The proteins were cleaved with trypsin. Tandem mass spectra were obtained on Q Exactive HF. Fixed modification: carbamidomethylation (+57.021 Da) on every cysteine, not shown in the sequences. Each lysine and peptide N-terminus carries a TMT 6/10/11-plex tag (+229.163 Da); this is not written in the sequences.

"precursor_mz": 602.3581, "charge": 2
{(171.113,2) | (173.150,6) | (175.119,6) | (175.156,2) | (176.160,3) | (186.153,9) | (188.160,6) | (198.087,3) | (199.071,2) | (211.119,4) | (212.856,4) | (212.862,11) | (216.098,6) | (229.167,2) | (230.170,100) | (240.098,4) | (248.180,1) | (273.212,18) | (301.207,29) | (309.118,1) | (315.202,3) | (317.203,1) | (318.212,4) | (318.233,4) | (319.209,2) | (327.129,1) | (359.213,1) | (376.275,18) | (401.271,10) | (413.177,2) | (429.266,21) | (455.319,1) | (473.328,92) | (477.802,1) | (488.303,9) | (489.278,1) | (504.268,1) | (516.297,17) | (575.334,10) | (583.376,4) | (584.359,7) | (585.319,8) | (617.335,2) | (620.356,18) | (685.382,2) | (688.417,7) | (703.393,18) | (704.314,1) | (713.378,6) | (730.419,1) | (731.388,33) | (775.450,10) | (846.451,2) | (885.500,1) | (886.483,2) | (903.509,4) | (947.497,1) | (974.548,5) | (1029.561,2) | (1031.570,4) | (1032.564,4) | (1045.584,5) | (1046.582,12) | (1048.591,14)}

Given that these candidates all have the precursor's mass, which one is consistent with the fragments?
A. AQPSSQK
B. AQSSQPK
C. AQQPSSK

B, sequence AQSSQPK. Ion types: b and y; matched: 5 for A, 9 for B and 5 for C.

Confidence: 99%
Fragment assignments: 198.087 = int QS-H2O; 216.098 = int QS; 230.170 = whole tag; 273.212 = a1; 301.207 = b1; 376.275 = y1; 401.271 = a2; 429.266 = b2; 455.319 = y2-H2O; 473.328 = y2; 488.303 = a3; 516.297 = b3; 583.376 = y3-H2O; 584.359 = y3-NH3; 585.319 = b4-H2O; 688.417 = y4; 703.393 = a5; 713.378 = b5-H2O; 731.388 = b5; 775.450 = y5; 885.500 = y6-H2O; 886.483 = y6-NH3; 903.509 = y6